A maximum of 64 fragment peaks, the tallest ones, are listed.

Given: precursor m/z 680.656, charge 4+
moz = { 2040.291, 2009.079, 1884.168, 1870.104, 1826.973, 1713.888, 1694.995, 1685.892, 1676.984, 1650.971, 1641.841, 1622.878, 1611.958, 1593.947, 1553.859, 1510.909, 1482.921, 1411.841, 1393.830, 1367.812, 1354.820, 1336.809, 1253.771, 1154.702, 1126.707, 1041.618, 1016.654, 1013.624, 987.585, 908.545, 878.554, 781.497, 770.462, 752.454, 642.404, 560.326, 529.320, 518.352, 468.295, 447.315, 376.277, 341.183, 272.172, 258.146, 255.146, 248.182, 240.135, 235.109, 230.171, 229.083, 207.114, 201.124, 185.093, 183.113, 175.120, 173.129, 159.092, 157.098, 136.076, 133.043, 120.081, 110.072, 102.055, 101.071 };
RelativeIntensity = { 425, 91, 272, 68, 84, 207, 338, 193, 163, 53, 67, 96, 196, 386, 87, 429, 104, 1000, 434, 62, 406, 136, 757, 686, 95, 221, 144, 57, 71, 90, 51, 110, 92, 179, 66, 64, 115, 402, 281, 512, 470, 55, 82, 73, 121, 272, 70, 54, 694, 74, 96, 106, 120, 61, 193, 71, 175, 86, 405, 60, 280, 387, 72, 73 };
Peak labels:
| m/z | ion |
|---|---|
| 120.08 | immonium F |
| 136.08 | immonium Y |
| 157.10 | int(GV) |
| 173.13 | int(VT-CO) |
| 183.11 | int(VT-H2O) |
| 201.12 | int(VT) |
| 207.11 | int(FS-CO) |
| 230.17 | tag ion |
| 235.11 | int(FS) |
| 240.14 | int(VTG-H2O) |
| 258.15 | int(VTG) |
| 376.28 | y1 |
| 447.32 | y2 |
| 518.35 | y3 |
| 752.45 | y5 |
| 878.55 | b4 |
| 908.55 | y7 |
| 1013.62 | a5 |
| 1041.62 | b5 |
| 1126.71 | a6 |
| 1154.70 | b6 |
| 1253.77 | b7 |
| 1336.81 | b8-H2O |
| 1354.82 | b8 |
| 1393.83 | b9-H2O |
| 1411.84 | b9 |
| 1482.92 | a10 |
| 1510.91 | b10 |
| 1593.95 | b11-H2O |
| 1611.96 | b11 |
| 1695.00 | b12-H2O |
Rank 1: (+229.16)-K(+229.16)GFSYLVTGVTTVGVAYAAK(+229.16)
Reliability: high
Modified residues: a TMT 6/10/11-plex tag on the N-terminus, a TMT 6/10/11-plex tag on K1 and a TMT 6/10/11-plex tag on K20; Formula: C119[13C]12H210N25[15N]3O33; Explained intensity: 67%; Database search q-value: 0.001; Neutral mass: 2718.595 Da; Order not shown by the fragments: K1-S4, T12-V13, G14-V15, A16-Y17

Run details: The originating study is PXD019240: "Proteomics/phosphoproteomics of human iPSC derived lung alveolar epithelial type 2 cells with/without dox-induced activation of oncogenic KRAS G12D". The sample material stems from Homo sapiens. Recorded for this sample: strain: iPSC line with NKX2-1 GFP and SFTPC tdTomato reporters; material: iPSC-derived alveolar epithelial type 2 cells; genotype: doxycycline-inducible KRAS G12D in AAVS1; extract: whole proteome; tmt mix: doxycycline vs vehicle. Proteolytic enzyme: trypsin. Note that the instrument was Q Exactive HF-X. Fragment m/z values are singly charged equivalents where a charge could be assigned, and as recorded otherwise.